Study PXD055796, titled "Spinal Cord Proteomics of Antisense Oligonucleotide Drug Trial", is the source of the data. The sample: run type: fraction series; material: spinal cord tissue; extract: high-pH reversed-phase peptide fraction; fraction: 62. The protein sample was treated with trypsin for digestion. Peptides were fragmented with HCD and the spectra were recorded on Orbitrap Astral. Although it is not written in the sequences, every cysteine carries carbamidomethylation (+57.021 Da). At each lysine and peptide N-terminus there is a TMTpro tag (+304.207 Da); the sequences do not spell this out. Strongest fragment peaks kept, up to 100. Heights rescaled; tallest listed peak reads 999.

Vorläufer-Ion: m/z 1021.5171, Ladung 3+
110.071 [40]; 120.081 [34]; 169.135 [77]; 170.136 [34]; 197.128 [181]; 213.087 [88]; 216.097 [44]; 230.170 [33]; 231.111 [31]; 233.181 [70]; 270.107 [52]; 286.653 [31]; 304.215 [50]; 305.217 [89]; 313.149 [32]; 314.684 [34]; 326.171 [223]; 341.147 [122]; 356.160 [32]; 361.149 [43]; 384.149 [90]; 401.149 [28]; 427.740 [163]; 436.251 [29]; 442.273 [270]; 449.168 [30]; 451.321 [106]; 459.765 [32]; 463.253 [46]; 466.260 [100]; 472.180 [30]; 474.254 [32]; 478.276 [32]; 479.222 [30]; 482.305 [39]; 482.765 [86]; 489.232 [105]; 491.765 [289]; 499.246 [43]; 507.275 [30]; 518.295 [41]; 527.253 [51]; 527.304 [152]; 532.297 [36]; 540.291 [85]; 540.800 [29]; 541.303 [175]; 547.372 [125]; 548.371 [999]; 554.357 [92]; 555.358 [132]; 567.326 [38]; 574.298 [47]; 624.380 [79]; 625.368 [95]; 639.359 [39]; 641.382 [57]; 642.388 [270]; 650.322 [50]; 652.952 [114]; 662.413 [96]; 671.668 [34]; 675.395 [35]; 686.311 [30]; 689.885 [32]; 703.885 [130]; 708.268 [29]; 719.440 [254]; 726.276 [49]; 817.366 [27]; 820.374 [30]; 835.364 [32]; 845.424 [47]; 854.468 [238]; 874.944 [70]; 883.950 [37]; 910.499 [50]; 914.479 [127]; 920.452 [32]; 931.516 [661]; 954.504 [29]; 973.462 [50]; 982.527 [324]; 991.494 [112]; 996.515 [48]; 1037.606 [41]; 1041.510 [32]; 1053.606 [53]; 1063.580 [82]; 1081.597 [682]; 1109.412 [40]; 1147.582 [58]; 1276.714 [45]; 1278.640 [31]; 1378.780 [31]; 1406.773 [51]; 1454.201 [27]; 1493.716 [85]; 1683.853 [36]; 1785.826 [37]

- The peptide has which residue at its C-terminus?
  K = lysine.

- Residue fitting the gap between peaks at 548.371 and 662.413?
  Between the peaks lies a gap of 114.042, matching asparagine (N), for which the residue mass is 114.043.

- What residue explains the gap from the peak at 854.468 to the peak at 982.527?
  With a residue mass of 128.059, glutamine (Q) matches the gap of 128.059.

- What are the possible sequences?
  {"HISPDQVPVEYGGTMTDPDGNPK": 0.99}

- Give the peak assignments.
  y_1 (451.32), y_2 (548.37), y_3 (662.41), y_4 (719.44), y_6 (931.52), y_6^2 (466.26), y_8 (1147.58), y_8^2 (574.30), y_9 (1278.64), y_12 (1493.72), y_14 (1785.83), y_16^2 (991.49), b_1 (442.27), b_2 (555.36), b_3 (642.39), b_5 (854.47), b_5^2 (427.74), b_6 (982.53), b_6^2 (491.77), b_7 (1081.60), b_7^2 (541.30), b_9^2 (639.36), b_10 (1406.77), b_10^2 (703.89), b_13 (1683.85), y_6-NH3 (914.48), y_13-NH3^2 (820.37), b_3-H2O (624.38), b_6-H2O^2 (482.77), b_7-H2O (1063.58), b_7-H2O^2 (532.30), b_14-H2O^2 (883.95), a_7 (1053.61), int(VP-CO) (169.14), int(VP) (197.13), int(PD) (213.09), int(GGT) (216.10), int(PDG) (270.11), int(PVE) (326.17), int(PDQ) (341.15), int(PDGN) (384.15), int(TMTD) (449.17), int(PVEY) (489.23), H immonium (110.07), tag ion (305.22)

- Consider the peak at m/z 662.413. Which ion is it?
  The annotation at m/z 662.413 is y_3, which stands for the last 3 residues (NPK), charge 1+.